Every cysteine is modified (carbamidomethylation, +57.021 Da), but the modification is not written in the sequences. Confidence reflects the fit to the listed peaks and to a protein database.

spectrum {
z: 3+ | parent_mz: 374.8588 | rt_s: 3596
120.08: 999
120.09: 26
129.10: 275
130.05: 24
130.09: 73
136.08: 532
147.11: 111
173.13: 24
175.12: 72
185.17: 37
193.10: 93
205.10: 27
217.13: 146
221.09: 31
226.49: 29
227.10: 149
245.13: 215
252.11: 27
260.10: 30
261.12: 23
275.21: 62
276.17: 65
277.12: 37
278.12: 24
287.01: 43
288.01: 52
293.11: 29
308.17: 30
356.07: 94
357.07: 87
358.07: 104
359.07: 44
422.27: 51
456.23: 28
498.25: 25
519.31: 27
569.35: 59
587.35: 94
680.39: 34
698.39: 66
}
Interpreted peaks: 147.11 -> y1, 275.21 -> y2, 422.27 -> y3, 569.35 -> y4, 698.39 -> y5, 205.10 -> b2, 129.10 -> y1-18, 130.09 -> y1-17, 680.39 -> y5-18, 193.10 -> GY-28 internal, 221.09 -> GY internal, 276.17 -> FK internal, 277.12 -> EF internal, 278.12 -> GGY internal, 293.11 -> YE internal, 120.08 -> immonium F, 136.08 -> immonium Y
What it could be:
1. FGGYEFFKK (almost certain)
Molecular formula: C57H75N11O13 | Calculated mass: 1121.5546 Da | Share of listed intensity explained: 64%

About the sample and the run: The sample was taken from Sporothrix sp. Extracellular vesicles were isolated from two sporotrichosis agents, Sporothrix brasiliensis and Sporothrix schenckii, grown on solid medium, and their protein cargo was characterised by label-free proteomics to find shared and species-specific components. Three biological replicates per species were run, mostly in technical duplicate. Proteins were digested with trypsin. Acquisition: HCD on Orbitrap Exploris 480.